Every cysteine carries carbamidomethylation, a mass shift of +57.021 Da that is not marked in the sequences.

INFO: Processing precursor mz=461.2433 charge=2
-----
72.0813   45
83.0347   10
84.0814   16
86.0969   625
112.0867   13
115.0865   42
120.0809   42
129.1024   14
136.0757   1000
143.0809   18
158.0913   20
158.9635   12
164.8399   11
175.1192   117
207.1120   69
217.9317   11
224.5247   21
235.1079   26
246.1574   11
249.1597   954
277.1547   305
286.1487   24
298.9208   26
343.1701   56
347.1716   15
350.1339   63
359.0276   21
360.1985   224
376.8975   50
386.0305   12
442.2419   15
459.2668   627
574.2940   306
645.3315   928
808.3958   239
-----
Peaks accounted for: 175.1192 -> y1+ +R, 246.1574 -> y2+ +A, 360.1985 -> y4+ +GG, 459.2668 -> y5+ +V, 574.2940 -> y6+ +D, 645.3315 -> y7+ +A, 808.3958 -> y8+ +Y, 277.1547 -> b2+ +LY, 158.0913 -> y1-NH3+, 286.1487 -> y3-NH3+, 343.1701 -> y4-NH3+, 442.2419 -> y5-NH3+, 249.1597 -> a2+, 207.1120 -> YA-CO internal, 235.1079 -> YA internal, 350.1339 -> YAD internal, 72.0813 -> V immonium, 86.0969 -> L/I immonium, 112.0867 -> R-NH3 immonium, 136.0757 -> Y immonium
Proposed peptide: LYADVGGAR, almost certain
Elemental formula: C40H64N12O13
Theoretical neutral mass: 920.4716 Da
Precursor error: +0.5 ppm
Bonds covered: 7 of 8
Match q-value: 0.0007

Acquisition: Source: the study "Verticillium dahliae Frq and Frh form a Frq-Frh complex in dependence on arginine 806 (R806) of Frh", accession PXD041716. organism=Verticillium dahliae JR2. Sample conditions: strain: JR2; material: mycelium; medium: simulated xylem medium; time: 2 days; extract: GFP pull-down eluate. Protease for the digest: trypsin. The peptides were measured on Q Exactive HF. Peaks come from MaxQuant's processed lists, in which most multiply charged fragments are given as 1+.